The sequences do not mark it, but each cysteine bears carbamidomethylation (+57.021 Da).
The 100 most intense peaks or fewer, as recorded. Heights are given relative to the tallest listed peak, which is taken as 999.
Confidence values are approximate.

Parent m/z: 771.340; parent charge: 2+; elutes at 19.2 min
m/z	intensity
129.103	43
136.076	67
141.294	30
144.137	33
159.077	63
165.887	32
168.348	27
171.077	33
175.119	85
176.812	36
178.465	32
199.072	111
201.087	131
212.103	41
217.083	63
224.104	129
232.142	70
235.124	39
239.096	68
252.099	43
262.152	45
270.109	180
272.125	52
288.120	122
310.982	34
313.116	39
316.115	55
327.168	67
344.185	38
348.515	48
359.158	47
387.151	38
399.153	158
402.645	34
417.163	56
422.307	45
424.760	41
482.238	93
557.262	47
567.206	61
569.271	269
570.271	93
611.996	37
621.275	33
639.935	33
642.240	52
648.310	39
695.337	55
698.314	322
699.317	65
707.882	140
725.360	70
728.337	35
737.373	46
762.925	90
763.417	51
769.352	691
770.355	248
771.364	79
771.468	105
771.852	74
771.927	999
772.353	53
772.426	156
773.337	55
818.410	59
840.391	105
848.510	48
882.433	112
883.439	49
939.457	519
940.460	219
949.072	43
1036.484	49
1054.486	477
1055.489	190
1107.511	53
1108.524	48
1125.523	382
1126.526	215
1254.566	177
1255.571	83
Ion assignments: 175.119: y1 | 232.142: y2 | 482.238: y4 | 569.271: y5 | 698.314: y6 | 769.352: y7 | 882.433: y8 | 939.457: y9 | 1054.486: y10 | 1125.523: y11 | 1254.566: y12 | 217.083: b2 | 288.120: b3 | 417.163: b4 | 773.337: b8 | 1036.484: y10-H2O | 1107.511: y11-H2O | 199.072: b2-H2O | 270.109: b3-H2O | 399.153: b4-H2O | 642.240: b7-H2O | 159.077: int. SA | 201.087: int. AE | 272.125: int. AEA | 316.115: int. EAD | 359.158: int. SAEA | 387.151: int. AEAD | 136.076: Imm-Y | 570.271: y5 iso1 | 699.317: y6 iso1 | 770.355: y7 iso1 | 771.364: y7 iso2 | 883.439: y8 iso1 | 940.460: y9 iso1 | 1055.489: y10 iso1 | 1108.524: y11-H2O iso1 | 1126.526: y11 iso1 | 1255.571: y12 iso1
Match: ESAEADGLAESSYGR
How sure: 0.99
Modifications: none; Bond coverage: 12 of 14; From protein: Microtubule cross-linking factor 2 (MTCL2, O94964); Protein positions: 1289-1303; Organism: Homo sapiens

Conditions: The sample is from Homo sapiens. Sample details: strain: HEK293T; material: cells, anti-FLAG immunoprecipitate (SETD5 gel band); genotype: Flag-SETD5 and OGT overexpression; treatment: Thiamet-G (OGA inhibitor); extract: anti-FLAG immunoprecipitation, in-gel tryptic digest. Cleaved with trypsin. The spectra come from Orbitrap Fusion Lumos, and fragmentation was by HCD.